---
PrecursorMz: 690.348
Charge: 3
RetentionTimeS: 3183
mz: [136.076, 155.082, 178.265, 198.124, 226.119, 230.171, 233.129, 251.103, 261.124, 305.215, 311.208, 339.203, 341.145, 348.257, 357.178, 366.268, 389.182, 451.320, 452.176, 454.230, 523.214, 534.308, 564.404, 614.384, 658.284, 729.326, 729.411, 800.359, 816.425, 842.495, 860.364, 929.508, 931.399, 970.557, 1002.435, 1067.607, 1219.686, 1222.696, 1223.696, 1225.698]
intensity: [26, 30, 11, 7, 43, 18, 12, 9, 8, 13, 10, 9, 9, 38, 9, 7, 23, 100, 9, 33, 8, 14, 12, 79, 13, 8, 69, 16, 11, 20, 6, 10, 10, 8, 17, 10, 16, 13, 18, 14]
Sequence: MAPYQGPDAAPGALDYK(tmtpro)
Probability correct: 0.99
Alternatives: nothing close
Mods: a TMTpro tag on K17 | Chemical formula: C87[13C]7H142N20[15N]2O28S | Theoretical neutral mass: 2068.0260 Da | Share of listed intensity explained: 71% | Backbone bonds with an ion: 8 of 16 | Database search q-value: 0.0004 | From protein: Alpha-actinin-4 (Actn4, P57780) | Location: 884-900 | Measured neutral mass: 2068.022 Da | Residues the ladder does not order: M1-D8, G12-A13
Assignments:
  136.08 immonium Y
  155.08 internal GP
  226.12 internal APG
  233.13 internal PY-CO
  261.12 internal PY
  305.22 cleaved tag
  339.20 internal PGAL
  341.15 internal GPDA
  357.18 internal GALD
  389.18 internal PYQ
  451.32 y1
  454.23 internal PGALD
  534.31 y7 2+
  614.38 y2
  658.28 internal PYQGPD
  729.41 y3
  842.50 y4
  860.36 b8
  931.40 b9
  970.56 y6
  1002.44 b10
  1067.61 y7

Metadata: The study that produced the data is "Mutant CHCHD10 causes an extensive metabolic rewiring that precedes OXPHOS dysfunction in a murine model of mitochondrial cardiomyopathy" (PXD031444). Taxonomy: Mus musculus. Peptides were produced with trypsin as the protease. MS2 spectra: HCD, acquired on Orbitrap Fusion Lumos.